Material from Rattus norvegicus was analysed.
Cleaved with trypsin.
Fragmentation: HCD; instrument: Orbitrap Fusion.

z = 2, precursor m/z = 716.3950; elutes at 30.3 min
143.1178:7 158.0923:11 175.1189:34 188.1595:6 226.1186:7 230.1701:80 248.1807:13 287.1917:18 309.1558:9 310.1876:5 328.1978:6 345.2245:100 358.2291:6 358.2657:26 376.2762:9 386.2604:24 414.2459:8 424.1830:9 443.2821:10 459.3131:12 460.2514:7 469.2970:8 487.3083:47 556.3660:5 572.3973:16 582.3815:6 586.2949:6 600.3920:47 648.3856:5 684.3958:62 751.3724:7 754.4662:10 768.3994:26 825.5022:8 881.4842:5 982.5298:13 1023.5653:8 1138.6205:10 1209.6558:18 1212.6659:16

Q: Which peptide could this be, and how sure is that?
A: [+229.1629]-GVTLPGAM[+15.9949]DGIR
P(correct): 0.99
Runners-up: nothing close

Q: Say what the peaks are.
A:
y1 +R 175.1189
y3 +GI 345.2245
y4 +D 460.2514
b1 +[+229.1629]-G 287.1917
b2 +V 386.2604
b3 +T 487.3083
b4 +L 600.3920
b6 +PG 754.4662
b7 +A 825.5022
y1-NH3 158.0923
y3-NH3 328.1978
y8-CH4SO 768.3994
y9-CH4SO 881.4842
y10-CH4SO 982.5298
b3-H2O 469.2970
b4-H2O 582.3815
b9-CH4SO 1023.5653
a2 358.2657
a3 459.3131
a4 572.3973
prec-CH4SO 2+ 684.3958
int. PGA 226.1186
tag ion 230.1701

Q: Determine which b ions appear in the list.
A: b1, b2, b3, b4, b6 and b7.

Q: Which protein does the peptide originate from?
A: Sodium-dependent dopamine transporter (Slc6a3, P23977), residues 283 to 294.

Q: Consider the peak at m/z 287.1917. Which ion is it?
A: The peak at m/z 287.1917 is b1: the first residue (G), charge 1+.

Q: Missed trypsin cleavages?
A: No missed sites.